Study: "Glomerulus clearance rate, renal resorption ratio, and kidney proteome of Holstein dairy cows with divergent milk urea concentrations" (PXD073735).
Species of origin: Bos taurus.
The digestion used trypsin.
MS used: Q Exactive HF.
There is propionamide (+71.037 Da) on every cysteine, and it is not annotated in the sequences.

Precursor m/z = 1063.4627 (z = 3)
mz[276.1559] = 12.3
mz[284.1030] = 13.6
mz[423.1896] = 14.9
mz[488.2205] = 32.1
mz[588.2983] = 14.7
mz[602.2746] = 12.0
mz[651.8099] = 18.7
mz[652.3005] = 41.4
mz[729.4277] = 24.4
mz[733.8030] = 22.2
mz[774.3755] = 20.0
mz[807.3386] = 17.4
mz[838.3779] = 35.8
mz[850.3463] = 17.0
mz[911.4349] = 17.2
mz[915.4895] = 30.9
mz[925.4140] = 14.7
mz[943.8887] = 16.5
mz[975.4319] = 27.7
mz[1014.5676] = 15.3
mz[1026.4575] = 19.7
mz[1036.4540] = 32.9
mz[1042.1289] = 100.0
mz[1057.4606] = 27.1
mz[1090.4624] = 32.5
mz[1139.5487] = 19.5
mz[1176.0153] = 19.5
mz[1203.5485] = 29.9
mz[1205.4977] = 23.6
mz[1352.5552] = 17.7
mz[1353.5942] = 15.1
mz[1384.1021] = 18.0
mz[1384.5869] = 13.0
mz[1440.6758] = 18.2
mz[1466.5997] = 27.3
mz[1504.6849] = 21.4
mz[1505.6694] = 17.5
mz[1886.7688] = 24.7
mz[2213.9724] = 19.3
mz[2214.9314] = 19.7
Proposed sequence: WNDYDRPEEFNFASDVLDHWTQM[Oxidation]EK (high)
Modifications: oxidation on M23
Calculated monoisotopic mass: 3187.3618 Da
Mass error: +1.4 ppm
Explained intensity: 76%
Bond coverage: 14 of 24
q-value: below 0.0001
Source protein: Acyl-coenzyme A synthetase ACSM1, mitochondrial (ACSM1, Q9BEA2)
Observed mass: 3187.366 Da
Residues the ladder does not order: W1-R6, P7-E9, S14-D15, T21-Q22, E24-K25
Matched peaks:
y2 276.1559
b2-NH3 284.1030
y3 423.1896
y7++ 488.2205
y5-CH4SO 588.2983
y9++ 602.2746
y10++ 651.8099
y5 652.3005
b11++ 733.8030
y6-CH4SO 774.3755
b12++ 807.3386
y6 838.3779
b6 850.3463
y7-CH4SO 911.4349
b15++ 943.8887
y7 975.4319
precursor-CH4SO+++ 1042.1289
precursor-H2O+++ 1057.4606
y8 1090.4624
y9-CH4SO 1139.5487
b19++ 1176.0153
y9 1203.5485
b9 1205.4977
b10 1352.5552
y12-CH4SO 1440.6758
b11 1466.5997
y12 1504.6849
b15 1886.7688
b18 2213.9724